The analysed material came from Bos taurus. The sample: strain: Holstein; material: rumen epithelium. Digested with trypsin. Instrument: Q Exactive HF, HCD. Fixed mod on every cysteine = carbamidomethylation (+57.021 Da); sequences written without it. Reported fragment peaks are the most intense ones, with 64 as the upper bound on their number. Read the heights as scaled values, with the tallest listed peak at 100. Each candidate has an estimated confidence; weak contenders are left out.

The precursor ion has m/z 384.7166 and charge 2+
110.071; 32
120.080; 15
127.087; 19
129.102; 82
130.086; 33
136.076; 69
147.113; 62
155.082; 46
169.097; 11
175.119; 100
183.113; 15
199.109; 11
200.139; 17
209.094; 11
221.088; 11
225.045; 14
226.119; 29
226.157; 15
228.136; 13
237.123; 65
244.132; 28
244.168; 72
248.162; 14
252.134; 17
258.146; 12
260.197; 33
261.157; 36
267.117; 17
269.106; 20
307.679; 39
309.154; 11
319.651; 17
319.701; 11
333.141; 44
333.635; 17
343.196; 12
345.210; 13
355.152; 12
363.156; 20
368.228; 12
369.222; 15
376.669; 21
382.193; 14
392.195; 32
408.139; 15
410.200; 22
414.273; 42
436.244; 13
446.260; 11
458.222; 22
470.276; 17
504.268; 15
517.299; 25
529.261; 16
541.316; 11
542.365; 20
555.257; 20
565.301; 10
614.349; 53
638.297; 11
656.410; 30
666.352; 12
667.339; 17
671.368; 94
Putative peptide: PGPATTPK
Confidence: 0.99
Mods: none; Monoisotopic mass: 767.4178 Da; Precursor error: +1.2 ppm; Cleavages seen: 7 of 7; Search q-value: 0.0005; Protein: Chromosome 23 C6orf132 homolog (C23H6orf132, A0A3Q1LLX1); Species: Bos taurus; Precursor neutral mass: 767.419 Da; Order not shown by the fragments: none
Assignments: a2 at 127.09 | y1-H2O at 129.10 | y1-NH3 at 130.09 | y1 at 147.11 | b2 at 155.08 | internal GPA at 226.12 | y2-H2O at 226.16 | y2 at 244.17 | b3 at 252.13 | y6^2 at 307.68 | y3 at 345.21 | y4 at 446.26 | y5 at 517.30 | y6 at 614.35 | y7 at 671.37